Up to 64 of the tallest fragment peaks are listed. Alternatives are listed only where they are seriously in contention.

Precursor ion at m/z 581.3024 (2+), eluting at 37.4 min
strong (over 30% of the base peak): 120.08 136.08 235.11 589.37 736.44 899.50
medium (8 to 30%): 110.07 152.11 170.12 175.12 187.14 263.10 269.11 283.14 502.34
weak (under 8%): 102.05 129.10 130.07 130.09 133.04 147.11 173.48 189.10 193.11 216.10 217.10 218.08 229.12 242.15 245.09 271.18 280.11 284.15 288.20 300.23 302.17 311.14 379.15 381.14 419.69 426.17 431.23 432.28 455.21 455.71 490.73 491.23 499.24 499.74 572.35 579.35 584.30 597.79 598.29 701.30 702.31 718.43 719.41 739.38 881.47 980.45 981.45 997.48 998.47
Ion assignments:
175.12,y1
288.20,y2
502.34,y3
589.37,y4
736.44,y5
899.50,y6
263.10,b2
426.17,b3
271.18,y2-NH3
572.35,y4-NH3
718.43,y5-H2O
719.41,y5-NH3
245.09,b2-H2O
235.11,a2
283.14,internal-FY-CO
302.17,internal-SK(hib)
311.14,internal-FY
120.08,immonium F
136.08,immonium Y
ID: DFYFSK(hib)LR (fairly confident, 90%)
Modified residues: hydroxyisobutyrylation on K6
Molecular formula: C56H80N12O15
Precursor mass error: +3.1 ppm
Matched intensity: 70%
Bond coverage: 6 of 7
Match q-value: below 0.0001
Precursor neutral mass: 1160.590 Da

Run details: Source species: Mus musculus. Brain tissue lysed in 8 M urea, reduced, alkylated, trypsin digested; lactylpeptides enriched with pan anti-lactyllysine antibody beads; nanoLC (EASY-nLC 1000, 15 cm C18) on Q Exactive Plus, DDA top 12. Cleavage enzyme: trypsin. Mass spectrometer: Q Exactive Plus. Fragmentation method: HCD.